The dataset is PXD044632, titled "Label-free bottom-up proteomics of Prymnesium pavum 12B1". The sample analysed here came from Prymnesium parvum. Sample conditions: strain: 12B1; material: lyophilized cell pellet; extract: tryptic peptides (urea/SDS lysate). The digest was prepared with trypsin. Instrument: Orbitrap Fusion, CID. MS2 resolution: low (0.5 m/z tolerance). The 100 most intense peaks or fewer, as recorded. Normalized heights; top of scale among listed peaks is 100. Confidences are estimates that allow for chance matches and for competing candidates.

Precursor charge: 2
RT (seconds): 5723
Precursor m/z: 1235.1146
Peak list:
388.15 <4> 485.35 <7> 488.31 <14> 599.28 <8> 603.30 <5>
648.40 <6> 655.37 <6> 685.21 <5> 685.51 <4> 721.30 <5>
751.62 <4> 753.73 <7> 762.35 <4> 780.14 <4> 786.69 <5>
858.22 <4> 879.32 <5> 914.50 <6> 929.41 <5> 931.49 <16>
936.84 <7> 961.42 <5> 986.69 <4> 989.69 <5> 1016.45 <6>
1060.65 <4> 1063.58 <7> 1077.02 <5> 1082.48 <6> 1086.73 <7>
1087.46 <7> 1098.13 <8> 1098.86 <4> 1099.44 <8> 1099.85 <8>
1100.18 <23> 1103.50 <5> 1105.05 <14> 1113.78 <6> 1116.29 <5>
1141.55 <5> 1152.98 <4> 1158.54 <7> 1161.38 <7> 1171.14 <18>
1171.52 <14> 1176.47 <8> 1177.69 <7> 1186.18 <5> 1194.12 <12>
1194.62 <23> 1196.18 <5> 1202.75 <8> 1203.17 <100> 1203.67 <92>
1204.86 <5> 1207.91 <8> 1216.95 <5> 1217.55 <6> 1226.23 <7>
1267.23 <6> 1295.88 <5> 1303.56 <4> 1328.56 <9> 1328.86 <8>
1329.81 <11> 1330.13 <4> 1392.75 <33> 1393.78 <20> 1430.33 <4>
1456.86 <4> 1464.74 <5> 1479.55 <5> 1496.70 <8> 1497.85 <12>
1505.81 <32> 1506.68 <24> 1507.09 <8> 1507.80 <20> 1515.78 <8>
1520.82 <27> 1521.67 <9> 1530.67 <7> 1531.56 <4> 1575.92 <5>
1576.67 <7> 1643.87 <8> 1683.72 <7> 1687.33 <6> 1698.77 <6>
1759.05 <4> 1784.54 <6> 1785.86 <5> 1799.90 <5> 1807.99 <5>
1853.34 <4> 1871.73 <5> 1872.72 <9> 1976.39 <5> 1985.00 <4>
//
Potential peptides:
- DAVQALSTYKPELNLNIM(+15.99)GM(+15.99)TK, firm
Molecular formula: C106H177N27O36S2
Precursor mass error: -5.8 ppm
Explained intensity: 17%
Backbone bonds with an ion: 10 of 21
Protein match: GST N-terminal domain-containing protein (AB1Y20_001968, A0AB34J7R3)
Residues: 186-207
Observed mass: 2468.215 Da
Annotated peaks: y12+ at 1392.75 | y13+ at 1520.82 | y12+ isotope at 1393.78 | b9-H2O+ at 931.49 | y13+ isotope at 1521.67 | y5+ at 599.28 | b15+ at 1643.87 | b5+ at 485.35 | y14+ at 1683.72 | b14+ at 1530.67 | y11++ at 648.40 | b7+ at 685.21 | b10-NH3+ at 1060.65 | b14+ isotope at 1531.56 | b12+ at 1303.56 | y17+ at 1985.00